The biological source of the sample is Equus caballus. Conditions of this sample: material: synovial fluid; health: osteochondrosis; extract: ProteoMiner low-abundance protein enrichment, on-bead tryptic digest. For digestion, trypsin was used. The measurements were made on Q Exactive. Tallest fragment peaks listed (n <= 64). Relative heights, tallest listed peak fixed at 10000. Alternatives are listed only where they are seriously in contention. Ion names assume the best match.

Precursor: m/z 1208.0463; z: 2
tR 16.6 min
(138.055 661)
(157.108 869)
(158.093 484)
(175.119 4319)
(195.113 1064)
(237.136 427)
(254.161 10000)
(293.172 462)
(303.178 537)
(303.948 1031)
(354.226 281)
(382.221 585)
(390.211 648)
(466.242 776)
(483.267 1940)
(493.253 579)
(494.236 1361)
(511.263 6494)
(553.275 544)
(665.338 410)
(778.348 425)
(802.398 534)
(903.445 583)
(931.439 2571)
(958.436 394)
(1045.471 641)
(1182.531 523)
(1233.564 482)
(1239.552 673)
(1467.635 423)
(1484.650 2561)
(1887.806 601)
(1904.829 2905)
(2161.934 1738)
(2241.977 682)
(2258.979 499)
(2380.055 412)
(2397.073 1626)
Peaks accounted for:
157.108 → y1-18
158.093 → y1-17
175.119 → y1
237.136 → b2-17
254.161 → b2
293.172 → b3-18
303.178 → y2
354.226 → a4
382.221 → b4
390.211 → y3
483.267 → a5
493.253 → b5-18
494.236 → b5-17
511.263 → b5
553.275 → y4
665.338 → b7
778.348 → y6-17
802.398 → b8
903.445 → a9
931.439 → b9
958.436 → y7
1045.471 → y8
1182.531 → y9
1233.564 → b13
1239.552 → y10
1467.635 → y13-17
1484.650 → y13
1887.806 → y17-17
1904.829 → y17
2161.934 → y20
2258.979 → y21
Best hit: RPGAEPGHEGSTGHSYNQYSQR
Match confidence: 0.99
Modified residues: none | Chemical formula: C100H147N35O36 | Monoisotopic mass: 2414.0748 Da | Precursor mass error: +1.3 ppm | Matched intensity: 88% | Bond coverage: 15 of 21 | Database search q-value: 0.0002 | Precursor neutral mass: 2414.078 Da | Order not shown by the fragments: G3-A4, P6-G7, G10-T12, Y16-Q18